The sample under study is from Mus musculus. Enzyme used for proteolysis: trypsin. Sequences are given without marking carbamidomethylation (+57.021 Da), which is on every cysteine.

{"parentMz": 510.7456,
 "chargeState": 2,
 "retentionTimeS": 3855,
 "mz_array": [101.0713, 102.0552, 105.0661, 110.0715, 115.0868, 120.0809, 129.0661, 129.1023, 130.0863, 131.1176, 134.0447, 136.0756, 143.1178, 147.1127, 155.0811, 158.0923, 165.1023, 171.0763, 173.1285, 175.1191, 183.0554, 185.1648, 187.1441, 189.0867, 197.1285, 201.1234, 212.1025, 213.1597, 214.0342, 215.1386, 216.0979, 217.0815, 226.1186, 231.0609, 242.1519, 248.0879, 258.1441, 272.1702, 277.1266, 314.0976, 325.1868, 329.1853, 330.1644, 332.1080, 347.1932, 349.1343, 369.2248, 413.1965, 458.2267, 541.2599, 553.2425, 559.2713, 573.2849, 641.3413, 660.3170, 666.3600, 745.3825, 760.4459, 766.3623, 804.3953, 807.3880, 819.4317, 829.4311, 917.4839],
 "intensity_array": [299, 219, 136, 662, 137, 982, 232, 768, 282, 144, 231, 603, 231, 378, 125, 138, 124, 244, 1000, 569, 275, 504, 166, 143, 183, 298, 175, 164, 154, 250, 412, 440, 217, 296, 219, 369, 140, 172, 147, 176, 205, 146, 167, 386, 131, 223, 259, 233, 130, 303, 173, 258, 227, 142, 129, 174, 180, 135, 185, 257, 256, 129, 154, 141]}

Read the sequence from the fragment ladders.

Precursor: m/z 510.7456; charge: 2+; neutral mass: 1019.477 Da.

y ladder from the C-terminus, baseline water + proton = 19.018:
y1 134.0447: +115.0269 = D
y2 248.0879: +114.0432 = N
y3 349.1343: +101.0464 = T
From the last y ion to the whole peptide (MH+): 671.35 = residues not identified by this step

b series, read from the N-terminus, beginning at a proton (1.007):
b2 217.0815: +216.0742 = possibly D + T, or E + S
b3 330.1644: +113.0829 = L/I
b4 458.2267: +128.0623 = Q
b5 559.2713: +101.0446 = T

From b 559.2713, y 349.1343 and the neutral mass: 113.09 = L/I

These steps get as far as (216.0742 Da)LQTLTND, leaving the gaps open. Leu and Ile weigh the same, so both are written L.

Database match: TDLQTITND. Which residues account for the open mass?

The gap of 216.0742 is TD, calculated 216.075.
Calculated mass 1019.477 Da; observed 1019.477 Da.

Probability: 99%
Fragment annotation:
217.0815 b2
332.1080 y3-NH3
248.0879 y2
541.2599 b5-H2O
101.0713 imm(Q)
231.0609 y2-NH3
559.2713 b5
134.0447 y1
349.1343 y3
330.1644 b3
189.0867 a2
458.2267 b4